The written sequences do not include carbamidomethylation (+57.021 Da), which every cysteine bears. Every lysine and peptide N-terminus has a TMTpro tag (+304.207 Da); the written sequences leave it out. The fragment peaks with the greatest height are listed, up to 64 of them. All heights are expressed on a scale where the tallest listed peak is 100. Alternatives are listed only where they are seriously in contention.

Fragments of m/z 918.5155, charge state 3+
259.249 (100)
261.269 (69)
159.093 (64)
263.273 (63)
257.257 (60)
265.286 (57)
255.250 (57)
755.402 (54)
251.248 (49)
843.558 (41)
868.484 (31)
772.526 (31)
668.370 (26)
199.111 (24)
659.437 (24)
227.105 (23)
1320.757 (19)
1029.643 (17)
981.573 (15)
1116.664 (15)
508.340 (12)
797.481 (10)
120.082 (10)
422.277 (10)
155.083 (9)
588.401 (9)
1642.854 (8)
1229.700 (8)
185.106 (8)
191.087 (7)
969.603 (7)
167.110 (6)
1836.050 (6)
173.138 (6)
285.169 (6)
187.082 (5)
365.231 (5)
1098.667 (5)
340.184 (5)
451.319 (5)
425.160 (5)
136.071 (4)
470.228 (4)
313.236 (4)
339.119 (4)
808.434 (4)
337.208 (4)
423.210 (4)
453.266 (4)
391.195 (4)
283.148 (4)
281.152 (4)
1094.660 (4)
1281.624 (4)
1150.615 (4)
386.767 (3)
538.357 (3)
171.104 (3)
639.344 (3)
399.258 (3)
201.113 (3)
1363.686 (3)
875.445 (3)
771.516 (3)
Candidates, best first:
1) GILAIAWSMADPELLLSCGK (confidence 99%)
Molecular formula: C112[13C]14H207N25[15N]4O34S2
Matched intensity: 36%
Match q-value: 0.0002
Source protein: Protein transport protein Sec31A (Sec31a, A0A9J7KCA8)
Residues: 262-281
Stretches of unproven order: G1-L3, M9-D11, P12-E13
Ions assigned: 159.093 (imm. W), 755.402 (y4), 843.558 (b6), 868.484 (y5), 772.526 (b5), 668.370 (y3), 659.437 (b4), 1320.757 (y9), 1029.643 (b7), 981.573 (y6), 1116.664 (b8), 508.340 (y2), 588.401 (b3), 1229.700 (b9-H2O), 1098.667 (b8-H2O), 340.184 (internal PEL), 451.319 (y1), 453.266 (internal PELL), 1094.660 (y7)

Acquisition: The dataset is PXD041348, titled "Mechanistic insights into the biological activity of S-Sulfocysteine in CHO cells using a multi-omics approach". Sampled organism(s): Cricetulus griseus. Sample details: run type: fraction series; strain: CHO-K1 GS; material: cells; extract: tryptic peptides, high pH reversed-phase fraction; fraction: fraction 4. Enzyme used for proteolysis: trypsin. Measurements were performed with timsTOF Pro as the instrument.